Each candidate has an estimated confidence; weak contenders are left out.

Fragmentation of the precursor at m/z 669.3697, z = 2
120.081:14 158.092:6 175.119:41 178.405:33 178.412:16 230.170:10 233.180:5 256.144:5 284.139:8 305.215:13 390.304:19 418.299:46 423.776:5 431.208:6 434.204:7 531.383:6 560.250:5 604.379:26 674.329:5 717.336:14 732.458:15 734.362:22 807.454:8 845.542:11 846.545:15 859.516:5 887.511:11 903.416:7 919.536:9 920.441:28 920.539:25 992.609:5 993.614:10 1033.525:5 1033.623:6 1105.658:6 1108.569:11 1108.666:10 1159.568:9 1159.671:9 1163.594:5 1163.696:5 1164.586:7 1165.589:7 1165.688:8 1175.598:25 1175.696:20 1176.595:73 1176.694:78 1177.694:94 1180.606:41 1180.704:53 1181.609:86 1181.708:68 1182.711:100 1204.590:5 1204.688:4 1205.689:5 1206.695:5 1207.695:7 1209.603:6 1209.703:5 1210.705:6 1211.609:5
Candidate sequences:
- [TMTpro]-IWPWFER: very likely
- [TMTpro]-LWPWFER: long shot
The I/L forms fit the peaks equally well.
Modifications: a TMTpro tag on the N-terminus; Molecular formula: C61[13C]7H93N13[15N]2O13; Bonds covered: 4 of 6; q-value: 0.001; Neutral mass: 1336.725 Da; Termini: one end was not made by the enzyme; Order not fixed by the main ion series: P3-W4, F5-E6
Fragment matches for the leading candidate:
* 120.081 = immonium F
* 158.092 = y1-NH3
* 175.119 = y1
* 305.215 = cleaved tag
* 390.304 = a1
* 418.299 = b1
* 434.204 = y3-NH3
* 604.379 = b2
* 717.336 = y5-NH3
* 734.362 = y5
* 859.516 = a4
* 887.511 = b4
* 903.416 = y6-NH3
* 920.441 = y6

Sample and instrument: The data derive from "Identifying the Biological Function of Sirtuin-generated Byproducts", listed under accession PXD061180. Sample species: Homo sapiens. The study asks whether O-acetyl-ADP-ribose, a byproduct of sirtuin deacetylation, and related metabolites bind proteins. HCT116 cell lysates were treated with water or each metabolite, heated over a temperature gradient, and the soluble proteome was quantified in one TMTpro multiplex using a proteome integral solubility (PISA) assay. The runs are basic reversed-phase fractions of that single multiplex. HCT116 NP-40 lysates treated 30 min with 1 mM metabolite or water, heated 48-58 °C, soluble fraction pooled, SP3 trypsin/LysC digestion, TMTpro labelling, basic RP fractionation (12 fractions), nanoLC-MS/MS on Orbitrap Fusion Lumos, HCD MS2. For digestion, trypsin was used. Fragmentation was carried out by HCD, with Orbitrap Fusion Lumos as the instrument.